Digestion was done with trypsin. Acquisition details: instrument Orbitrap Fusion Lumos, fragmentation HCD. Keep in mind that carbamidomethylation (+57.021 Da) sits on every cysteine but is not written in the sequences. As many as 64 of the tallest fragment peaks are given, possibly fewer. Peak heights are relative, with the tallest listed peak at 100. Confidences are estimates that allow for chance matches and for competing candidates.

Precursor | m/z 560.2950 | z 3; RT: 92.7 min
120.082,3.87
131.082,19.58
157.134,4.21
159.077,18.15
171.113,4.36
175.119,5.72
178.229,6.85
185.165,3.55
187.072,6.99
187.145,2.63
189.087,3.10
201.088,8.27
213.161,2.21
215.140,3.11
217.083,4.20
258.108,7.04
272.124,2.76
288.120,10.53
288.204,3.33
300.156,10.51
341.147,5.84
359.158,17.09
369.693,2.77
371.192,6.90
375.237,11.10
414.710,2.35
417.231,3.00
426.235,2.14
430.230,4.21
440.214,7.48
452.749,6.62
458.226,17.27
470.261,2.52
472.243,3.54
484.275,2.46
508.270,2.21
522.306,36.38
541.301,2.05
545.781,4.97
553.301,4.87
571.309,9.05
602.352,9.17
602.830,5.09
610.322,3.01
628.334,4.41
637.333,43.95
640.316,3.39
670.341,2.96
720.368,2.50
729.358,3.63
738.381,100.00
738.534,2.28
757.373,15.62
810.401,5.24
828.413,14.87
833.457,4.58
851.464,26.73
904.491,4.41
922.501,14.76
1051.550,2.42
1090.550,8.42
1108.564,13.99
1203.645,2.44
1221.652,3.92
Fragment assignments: 120.08 = immonium F, 131.08 = a2, 159.08 = b2, 171.11 = internal AV, 175.12 = y1, 185.17 = internal VL-CO, 187.07 = internal GE, 187.15 = internal LT-CO, 189.09 = internal TD-CO, 201.09 = internal AE, 213.16 = internal VL, 215.14 = internal LT, 217.08 = internal TD, 258.11 = internal GEA, 272.12 = internal AEA, 288.12 = b3, 288.20 = y2, 300.16 = internal EAV, 341.15 = b4-H2O, 359.16 = b4, 369.69 = y6 2+, 371.19 = internal AEAV, 375.24 = y3, 417.23 = y7-H2O 2+, 426.24 = y7 2+, 430.23 = a5, 440.21 = b5-H2O, 452.75 = y8-H2O 2+, 458.23 = b5, 522.31 = y4, 545.78 = y10-H2O 2+, 553.30 = b6-H2O, 571.31 = b6, 610.32 = b7-H2O, 628.33 = b7, 637.33 = y5, 720.37 = y6-H2O, 738.38 = y6, 757.37 = b8, 810.40 = b9-H2O, 828.41 = b9, 833.46 = y7-H2O, 851.46 = y7, 904.49 = y8-H2O, 922.50 = y8, 1051.55 = y9, 1090.55 = y10-H2O, 1108.56 = y10, 1203.65 = y11-H2O, 1221.65 = y11
Sequence: SAEAVLGEALTDFSLR - firm
Modifications: none | Elemental formula: C73H119N19O26 | Precursor error: +3.5 ppm | Backbone bonds with an ion: 14 of 15